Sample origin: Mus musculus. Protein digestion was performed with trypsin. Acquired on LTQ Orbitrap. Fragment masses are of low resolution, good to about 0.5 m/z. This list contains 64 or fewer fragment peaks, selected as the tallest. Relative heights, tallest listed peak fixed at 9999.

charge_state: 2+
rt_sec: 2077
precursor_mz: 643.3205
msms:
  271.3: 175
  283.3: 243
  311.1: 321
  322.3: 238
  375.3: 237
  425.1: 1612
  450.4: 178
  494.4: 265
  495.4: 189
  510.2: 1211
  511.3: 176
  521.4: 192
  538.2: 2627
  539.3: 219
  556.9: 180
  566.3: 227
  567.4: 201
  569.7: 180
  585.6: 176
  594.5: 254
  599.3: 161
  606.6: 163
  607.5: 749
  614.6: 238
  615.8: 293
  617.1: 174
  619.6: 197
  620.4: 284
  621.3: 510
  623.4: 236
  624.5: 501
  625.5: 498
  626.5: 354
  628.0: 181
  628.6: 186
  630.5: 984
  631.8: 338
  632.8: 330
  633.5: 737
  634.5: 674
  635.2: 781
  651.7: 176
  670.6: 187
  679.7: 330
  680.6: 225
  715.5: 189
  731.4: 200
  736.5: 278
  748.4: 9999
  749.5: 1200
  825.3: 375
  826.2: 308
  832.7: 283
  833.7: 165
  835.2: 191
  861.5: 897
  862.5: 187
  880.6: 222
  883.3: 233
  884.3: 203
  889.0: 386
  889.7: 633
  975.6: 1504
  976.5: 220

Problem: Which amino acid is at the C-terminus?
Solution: Arginine, R.

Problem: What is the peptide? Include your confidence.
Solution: FYNLPSNQFR
Confidence in the match: very high, 99%
Other contenders: none found

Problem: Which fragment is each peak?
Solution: 311.1 -> b2, 322.3 -> y2, 425.1 -> b3, 510.2 -> a4, 538.2 -> b4, 539.3 -> b4 iso1, 635.2 -> b5, 731.4 -> y6-NH3, 748.4 -> y6, 749.5 -> y6 iso1, 861.5 -> y7, 862.5 -> y7 iso1, 975.6 -> y8, 976.5 -> y8 iso1

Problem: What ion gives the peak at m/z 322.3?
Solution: The signal at m/z 322.3 corresponds to y2, namely the last 2 residues (FR), charge 1+.

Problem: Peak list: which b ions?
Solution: b2, b3, b4 and b5.

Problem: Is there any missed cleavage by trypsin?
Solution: None.

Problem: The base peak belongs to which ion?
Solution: The signal at m/z 748.4 corresponds to y6, namely the last 6 residues (PSNQFR), charge 1+.